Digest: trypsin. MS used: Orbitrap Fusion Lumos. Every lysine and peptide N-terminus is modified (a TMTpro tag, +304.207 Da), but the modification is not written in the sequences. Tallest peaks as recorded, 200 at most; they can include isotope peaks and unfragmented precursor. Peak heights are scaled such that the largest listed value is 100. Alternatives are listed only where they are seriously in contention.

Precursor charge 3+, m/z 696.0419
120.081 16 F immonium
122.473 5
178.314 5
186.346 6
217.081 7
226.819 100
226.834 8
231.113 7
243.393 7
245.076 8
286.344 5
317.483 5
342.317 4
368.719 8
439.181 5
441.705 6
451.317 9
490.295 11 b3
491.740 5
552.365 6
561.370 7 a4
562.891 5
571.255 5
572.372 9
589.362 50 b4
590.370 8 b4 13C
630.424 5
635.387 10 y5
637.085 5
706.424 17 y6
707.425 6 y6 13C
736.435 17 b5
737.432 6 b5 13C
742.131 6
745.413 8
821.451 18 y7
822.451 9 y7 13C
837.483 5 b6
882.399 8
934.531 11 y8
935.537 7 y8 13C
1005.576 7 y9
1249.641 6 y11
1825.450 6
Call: AGGVFTDEAIDAYIALR
Confidence in the match: 99%
PTMs: only the fixed ones; Calculated mass: 2085.1067 Da; Mass error: -1.4 ppm; Cleavages seen: 9 of 16; Stretches of unproven order: A1-G3, D7-E8, Y13-R17